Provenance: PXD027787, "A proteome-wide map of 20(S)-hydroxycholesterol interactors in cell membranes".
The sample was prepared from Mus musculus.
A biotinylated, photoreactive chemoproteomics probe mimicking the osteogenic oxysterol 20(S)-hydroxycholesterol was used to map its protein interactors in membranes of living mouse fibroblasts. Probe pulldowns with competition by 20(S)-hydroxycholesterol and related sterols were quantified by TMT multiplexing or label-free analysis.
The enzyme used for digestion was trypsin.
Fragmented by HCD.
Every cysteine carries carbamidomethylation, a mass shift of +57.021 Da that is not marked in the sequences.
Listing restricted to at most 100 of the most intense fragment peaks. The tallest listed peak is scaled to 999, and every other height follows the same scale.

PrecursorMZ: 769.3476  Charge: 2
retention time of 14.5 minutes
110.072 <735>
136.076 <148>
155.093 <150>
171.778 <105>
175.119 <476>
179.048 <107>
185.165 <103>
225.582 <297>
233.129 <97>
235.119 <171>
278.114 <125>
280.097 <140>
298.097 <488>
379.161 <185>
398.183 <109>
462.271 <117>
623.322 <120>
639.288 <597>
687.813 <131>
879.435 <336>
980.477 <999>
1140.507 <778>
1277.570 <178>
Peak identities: y1 (175.119) | y5 (623.322) | y9 (879.435) | y10 (980.477) | y11 (1140.507) | y12 (1277.570) | y12^2 (639.288) | y13^2 (687.813) | b3 (398.183) | a2 (233.129) | internal PH (235.119) | internal HC (298.097) | imm(H) (110.072) | imm(Y) (136.076)
ID: YPHCTGGAAGYIDR
Match probability: 0.99
Modifications: only the fixed ones; Chemical formula: C66H96N20O21S; Mass error: +1.7 ppm; Intensity explained: 80%; Bonds covered: 7 of 13; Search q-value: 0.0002; Species: Mus musculus; Residues whose order the peaks leave open: G6-A9, G10-D13